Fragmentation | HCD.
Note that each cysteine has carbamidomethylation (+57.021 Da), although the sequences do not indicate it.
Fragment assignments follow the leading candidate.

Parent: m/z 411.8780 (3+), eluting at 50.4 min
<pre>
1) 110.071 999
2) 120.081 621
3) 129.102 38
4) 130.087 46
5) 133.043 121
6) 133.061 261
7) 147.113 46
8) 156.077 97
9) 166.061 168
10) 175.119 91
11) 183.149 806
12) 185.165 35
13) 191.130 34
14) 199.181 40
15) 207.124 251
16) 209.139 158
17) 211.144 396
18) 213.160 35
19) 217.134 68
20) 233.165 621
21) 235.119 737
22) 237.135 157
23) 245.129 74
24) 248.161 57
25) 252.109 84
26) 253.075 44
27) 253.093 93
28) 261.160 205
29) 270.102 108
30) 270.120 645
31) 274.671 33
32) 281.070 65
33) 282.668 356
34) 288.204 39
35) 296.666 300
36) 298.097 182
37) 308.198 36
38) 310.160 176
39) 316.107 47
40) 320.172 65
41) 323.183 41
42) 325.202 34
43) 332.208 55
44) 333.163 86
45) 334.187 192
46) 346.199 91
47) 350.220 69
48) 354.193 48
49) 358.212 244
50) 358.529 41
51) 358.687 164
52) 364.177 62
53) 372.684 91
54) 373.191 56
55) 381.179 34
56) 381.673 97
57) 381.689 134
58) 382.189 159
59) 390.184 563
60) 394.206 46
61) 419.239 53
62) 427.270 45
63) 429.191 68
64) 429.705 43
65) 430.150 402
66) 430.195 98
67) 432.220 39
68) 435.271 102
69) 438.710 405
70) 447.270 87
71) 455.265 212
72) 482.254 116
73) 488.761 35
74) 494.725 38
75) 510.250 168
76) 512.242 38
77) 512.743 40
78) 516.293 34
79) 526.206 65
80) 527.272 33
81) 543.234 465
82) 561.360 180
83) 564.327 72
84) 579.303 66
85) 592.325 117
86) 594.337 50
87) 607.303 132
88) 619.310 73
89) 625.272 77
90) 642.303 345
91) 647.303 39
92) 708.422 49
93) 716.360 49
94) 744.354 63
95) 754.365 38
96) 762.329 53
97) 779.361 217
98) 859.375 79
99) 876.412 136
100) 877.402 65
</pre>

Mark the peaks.
y1+ +N	133.061
y2+ +H	270.120
y3+ +C	430.150
y4+ +L	543.234
y5+ +V	642.303
y6+ +H	779.361
y6++	390.184
y7+ +P	876.412
y7++	438.710
y8++ +F	512.242
b2+ +PL	211.144
b3+ +F	358.212
b4+ +P	455.265
b5+ +H	592.325
b5++	296.666
b6++ +V	346.199
y2-H2O+	252.109
y2-NH3+	253.093
y4-NH3+	526.206
y5-NH3+	625.272
y6-NH3+	762.329
y6-NH3++	381.673
y7-NH3++	430.195
a2+	183.149
a4+	427.270
a5+	564.327
internal-VL-CO	185.165
internal-PH-CO	207.124
internal-HV-CO	209.139
internal-VL	213.160
internal-FP-CO	217.134
internal-LF-CO	233.165
internal-PH	235.119
internal-HV	237.135
internal-FP	245.129
internal-LF	261.160
internal-CH-CO	270.102
internal-CH	298.097
internal-PHV	334.187
internal-HVL	350.220
internal-VLC	373.191
internal-FPH	382.189
internal-PHVL	447.270
internal-HVLC	510.250
internal-PHVLC	607.303
imm. H	110.071
imm. F	120.081
imm. C(cam)	133.043
y8++ isotope	512.743

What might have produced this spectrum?
PLFPHVLCHN (confident, 99%)